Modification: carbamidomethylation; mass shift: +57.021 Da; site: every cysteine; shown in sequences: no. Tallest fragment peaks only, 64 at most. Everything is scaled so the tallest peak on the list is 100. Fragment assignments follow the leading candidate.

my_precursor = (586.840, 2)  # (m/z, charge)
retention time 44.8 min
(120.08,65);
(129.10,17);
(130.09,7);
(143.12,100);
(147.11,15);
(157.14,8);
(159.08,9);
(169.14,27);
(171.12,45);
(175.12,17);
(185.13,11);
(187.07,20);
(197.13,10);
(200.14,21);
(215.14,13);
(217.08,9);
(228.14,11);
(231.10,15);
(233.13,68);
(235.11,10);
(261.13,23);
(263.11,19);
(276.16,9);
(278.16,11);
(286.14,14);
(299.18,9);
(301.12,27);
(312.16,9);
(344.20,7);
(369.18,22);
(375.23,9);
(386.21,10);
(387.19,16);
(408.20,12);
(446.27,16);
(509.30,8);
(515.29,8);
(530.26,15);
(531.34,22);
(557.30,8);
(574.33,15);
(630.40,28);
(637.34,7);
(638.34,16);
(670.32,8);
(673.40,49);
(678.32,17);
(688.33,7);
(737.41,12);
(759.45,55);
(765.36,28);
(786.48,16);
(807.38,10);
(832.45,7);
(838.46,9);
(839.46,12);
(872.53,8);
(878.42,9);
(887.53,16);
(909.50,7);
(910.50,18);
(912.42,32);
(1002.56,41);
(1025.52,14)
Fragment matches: 129.10 y1-H2O; 130.09 y1-NH3; 143.12 a2; 147.11 y1; 171.12 b2; 276.16 y2; 286.14 b3; 299.18 internal-VQA; 369.18 b4-H2O; 375.23 y3; 387.19 b4; 446.27 y4; 557.30 y5-NH3; 574.33 y5; 673.40 y6; 786.48 y7; 887.53 y8; 1002.56 y9
Proposed peptide: AVDTIVQAVEK (prob. 0.99)
Mods: none | Calculated monoisotopic mass: 1171.6449 Da | Bonds covered: 9 of 10 | Protein match: Enolase (eno, A0AAW9JYH5) | Peptide ends: one end was not made by the enzyme | Order not shown by the fragments: A1-V2

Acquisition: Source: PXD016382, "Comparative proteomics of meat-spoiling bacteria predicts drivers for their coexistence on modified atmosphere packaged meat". Protein digestion was performed with trypsin. Run on Q Exactive HF-X, fragmented with HCD.